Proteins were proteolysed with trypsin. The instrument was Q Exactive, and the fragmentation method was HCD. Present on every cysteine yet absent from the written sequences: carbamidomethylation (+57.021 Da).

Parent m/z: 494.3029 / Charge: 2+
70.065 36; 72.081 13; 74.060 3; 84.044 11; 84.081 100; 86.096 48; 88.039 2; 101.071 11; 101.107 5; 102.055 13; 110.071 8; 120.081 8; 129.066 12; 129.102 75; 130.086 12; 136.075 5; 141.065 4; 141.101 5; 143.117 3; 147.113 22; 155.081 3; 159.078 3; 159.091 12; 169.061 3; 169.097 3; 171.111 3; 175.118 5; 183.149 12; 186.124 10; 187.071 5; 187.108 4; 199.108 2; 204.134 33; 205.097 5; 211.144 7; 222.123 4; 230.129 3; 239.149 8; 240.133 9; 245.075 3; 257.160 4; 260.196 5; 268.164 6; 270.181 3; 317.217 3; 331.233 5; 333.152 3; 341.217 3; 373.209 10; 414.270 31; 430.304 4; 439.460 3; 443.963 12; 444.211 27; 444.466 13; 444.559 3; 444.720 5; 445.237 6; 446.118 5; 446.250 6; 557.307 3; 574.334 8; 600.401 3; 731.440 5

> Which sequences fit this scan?
KQFGLPIGK
Confidence in the match: 0.99
Other contenders: none in contention

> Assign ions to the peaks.
84.08 [immonium K-NH3]; 129.10 [y1-H2O+]; 86.10 [immonium L/I]; 70.07 [immonium P]; 204.13 [y2+]; 414.27 [y4+]; 147.11 [y1+]; 130.09 [y1-NH3+]; 101.07 [immonium Q]; 84.04 [immonium Q-NH3]; 186.12 [y2-H2O+]; 240.13 [b2-NH3+]; 120.08 [immonium F]; 574.33 [b5+]; 239.15 [b2-H2O+]; 268.16 [internal-GLP]; 731.44 [y7+]; 101.11 [a1+]; 222.12 [b4-H2O++]; 187.11 [y2-NH3+]; 257.16 [b2+]; 317.22 [y3+]; 333.15 [internal-QFG]; 557.31 [b5-NH3+]

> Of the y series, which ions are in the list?
y1, y2, y3, y4 and y7.